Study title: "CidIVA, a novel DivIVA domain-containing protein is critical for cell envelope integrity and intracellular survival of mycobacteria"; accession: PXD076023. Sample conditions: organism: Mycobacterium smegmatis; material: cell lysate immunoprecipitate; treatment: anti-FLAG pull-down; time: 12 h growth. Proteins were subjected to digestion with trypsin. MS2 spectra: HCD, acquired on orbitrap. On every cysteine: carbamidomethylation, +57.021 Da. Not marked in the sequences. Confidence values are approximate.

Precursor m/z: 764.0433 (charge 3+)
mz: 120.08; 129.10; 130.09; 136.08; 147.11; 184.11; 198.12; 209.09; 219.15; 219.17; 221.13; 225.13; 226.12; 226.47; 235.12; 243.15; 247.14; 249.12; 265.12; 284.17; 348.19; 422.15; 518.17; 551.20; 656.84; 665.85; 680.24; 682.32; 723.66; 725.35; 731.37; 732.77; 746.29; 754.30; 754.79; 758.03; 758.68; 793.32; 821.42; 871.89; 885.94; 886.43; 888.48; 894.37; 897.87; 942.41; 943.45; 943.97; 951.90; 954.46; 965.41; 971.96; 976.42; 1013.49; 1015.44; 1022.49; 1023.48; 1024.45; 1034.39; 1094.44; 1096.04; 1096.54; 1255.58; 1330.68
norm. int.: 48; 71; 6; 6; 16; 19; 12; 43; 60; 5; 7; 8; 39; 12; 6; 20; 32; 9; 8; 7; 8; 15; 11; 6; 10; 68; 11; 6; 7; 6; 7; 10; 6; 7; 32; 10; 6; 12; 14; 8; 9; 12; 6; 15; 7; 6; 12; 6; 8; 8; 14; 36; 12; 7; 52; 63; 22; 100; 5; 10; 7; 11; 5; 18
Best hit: VFTGDEDPVPHAHVTTTTTHK, probability 0.99
Mods: none; Elemental formula: C100H152N28O34; Precursor error: +2.4 ppm; Matched intensity: 48%; Cleavages seen: 9 of 20; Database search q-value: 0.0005; Measured neutral mass: 2289.108 Da; Residues the ladder does not order: V1-F2, D7-V9, P10-H13, V14-T19
Interpreted peaks: y1-H2O 129.10, y12++ 665.85, y19++ 1022.49, a2 219.15, imm. F 120.08, y18++ 971.96, b2 247.14, y3-H2O++ 184.11, y12 1330.68, y1 147.11, y15++ 821.42, y17++ 943.45, y12-H2O++ 656.84, precursor-H2O+++ 758.03, y16++ 885.94, internal FT 249.12, b3 348.19, y2 284.17, y19-H2O++ 1013.49, internal FT-CO 221.13, y1-NH3 130.09, y8 888.48, internal PH 235.12, b9-H2O 942.41